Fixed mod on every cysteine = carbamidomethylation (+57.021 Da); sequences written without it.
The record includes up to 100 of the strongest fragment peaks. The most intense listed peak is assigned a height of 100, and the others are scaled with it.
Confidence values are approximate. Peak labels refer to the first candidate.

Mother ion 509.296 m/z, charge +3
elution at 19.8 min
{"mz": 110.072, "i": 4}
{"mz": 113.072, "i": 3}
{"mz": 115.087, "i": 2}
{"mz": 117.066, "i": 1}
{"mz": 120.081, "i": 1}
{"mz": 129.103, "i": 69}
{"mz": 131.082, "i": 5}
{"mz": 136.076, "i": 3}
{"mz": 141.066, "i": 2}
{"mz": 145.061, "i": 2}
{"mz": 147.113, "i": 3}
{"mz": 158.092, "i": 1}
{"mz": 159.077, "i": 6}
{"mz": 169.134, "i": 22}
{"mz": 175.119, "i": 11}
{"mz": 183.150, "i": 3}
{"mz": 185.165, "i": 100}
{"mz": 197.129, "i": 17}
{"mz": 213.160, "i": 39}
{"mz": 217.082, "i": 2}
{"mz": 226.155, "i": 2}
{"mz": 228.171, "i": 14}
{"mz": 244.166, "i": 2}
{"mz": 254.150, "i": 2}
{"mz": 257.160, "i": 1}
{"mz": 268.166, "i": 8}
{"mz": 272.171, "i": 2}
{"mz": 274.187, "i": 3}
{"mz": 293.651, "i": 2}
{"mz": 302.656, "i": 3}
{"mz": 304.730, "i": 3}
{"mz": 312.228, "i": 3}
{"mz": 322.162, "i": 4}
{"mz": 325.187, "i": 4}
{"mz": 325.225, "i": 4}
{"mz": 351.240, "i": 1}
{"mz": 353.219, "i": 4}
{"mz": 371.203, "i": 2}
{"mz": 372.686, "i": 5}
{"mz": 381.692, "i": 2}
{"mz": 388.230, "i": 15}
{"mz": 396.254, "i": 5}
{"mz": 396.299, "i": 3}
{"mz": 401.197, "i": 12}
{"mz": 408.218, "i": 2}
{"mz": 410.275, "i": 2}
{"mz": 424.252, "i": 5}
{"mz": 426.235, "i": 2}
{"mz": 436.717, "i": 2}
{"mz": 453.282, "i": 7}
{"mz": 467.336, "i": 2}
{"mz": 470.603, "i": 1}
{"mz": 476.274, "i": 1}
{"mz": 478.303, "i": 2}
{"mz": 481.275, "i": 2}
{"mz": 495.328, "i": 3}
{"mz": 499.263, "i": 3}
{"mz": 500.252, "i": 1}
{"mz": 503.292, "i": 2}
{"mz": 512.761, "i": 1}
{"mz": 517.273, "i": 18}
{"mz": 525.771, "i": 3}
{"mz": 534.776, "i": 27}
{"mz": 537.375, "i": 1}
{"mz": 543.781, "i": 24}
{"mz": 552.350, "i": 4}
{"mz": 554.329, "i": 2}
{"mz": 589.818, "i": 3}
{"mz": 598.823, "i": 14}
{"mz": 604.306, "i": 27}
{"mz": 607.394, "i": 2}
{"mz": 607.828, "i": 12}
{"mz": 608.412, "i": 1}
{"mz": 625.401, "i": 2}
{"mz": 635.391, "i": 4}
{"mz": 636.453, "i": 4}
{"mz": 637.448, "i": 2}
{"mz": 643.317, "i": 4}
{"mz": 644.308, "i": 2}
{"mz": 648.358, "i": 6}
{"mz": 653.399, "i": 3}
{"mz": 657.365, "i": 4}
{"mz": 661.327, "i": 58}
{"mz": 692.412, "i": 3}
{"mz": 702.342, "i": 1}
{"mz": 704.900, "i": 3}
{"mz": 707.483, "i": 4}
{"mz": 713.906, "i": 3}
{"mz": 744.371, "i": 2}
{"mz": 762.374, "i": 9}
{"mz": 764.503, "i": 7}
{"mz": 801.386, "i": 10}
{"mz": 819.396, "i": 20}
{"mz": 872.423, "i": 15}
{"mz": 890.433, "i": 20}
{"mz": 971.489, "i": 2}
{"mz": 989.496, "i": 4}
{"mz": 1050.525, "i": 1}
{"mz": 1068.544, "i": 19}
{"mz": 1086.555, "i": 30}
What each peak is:
- 117.066: int. GS-CO
- 131.082: int. GT-CO
- 141.066: int. GT-H2O
- 145.061: int. GS
- 158.092: y(1)-NH3
- 159.077: int. GT
- 169.134: int. PV-CO
- 175.119: y(1)
- 185.165: a(2)
- 197.129: int. PV
- 213.160: b(2)
- 217.082: int. SE
- 226.155: int. KP
- 228.171: int. VK
- 257.160: y(2)-NH3
- 268.166: int. PVA
- 274.187: y(2)
- 293.651: y(5)-H2O 2+
- 302.656: y(5) 2+
- 312.228: b(3)
- 322.162: y(6)-H2O 2+
- 325.187: int. PVAG
- 325.225: int. VKP
- 371.203: y(3)-NH3
- 372.686: y(7)-H2O 2+
- 381.692: y(7) 2+
- 388.230: y(3)
- 401.197: y(8)-H2O 2+
- 426.235: int. PVAGT
- 436.717: y(9)-H2O 2+
- 476.274: y(14) 3+
- 499.263: y(4)-H2O
- 500.252: y(4)-NH3
- 503.292: prec-H2O 3+
- 517.273: y(4)
- 534.776: y(11)-H2O 2+
- 537.375: b(5)
- 543.781: y(11) 2+
- 598.823: y(12)-H2O 2+
- 604.306: y(5)
- 607.828: y(12) 2+
- 643.317: y(6)-H2O
- 648.358: y(13)-H2O 2+
- 657.365: y(13) 2+
- 661.327: y(6)
- 704.900: y(14)-H2O 2+
- 707.483: b(7)
- 713.906: y(14) 2+
- 744.371: y(7)-H2O
- 762.374: y(7)
- 764.503: b(8)
- 801.386: y(8)-H2O
- 819.396: y(8)
- 872.423: y(9)-H2O
- 890.433: y(9)
- 971.489: y(10)-H2O
- 989.496: y(10)
- 1068.544: y(11)-H2O
- 1086.555: y(11)
Ranking:
#1 VIVKPVAGTGSENVR: 0.99
Mods: none | Chemical formula: C66H116N20O21 | Backbone bonds with an ion: 14 of 14 | Protein match: ATP-grasp domain-containing protein (GPY51_02715, A0A6L9JJH0) | Protein positions: 569-583 | Observed mass: 1524.866 Da | Order taken from the database: none

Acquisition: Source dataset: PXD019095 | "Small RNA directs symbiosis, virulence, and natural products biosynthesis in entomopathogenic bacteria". The sample was prepared from Photorhabdus laumondii. The protein sample was treated with trypsin for digestion. The data come from Q Exactive.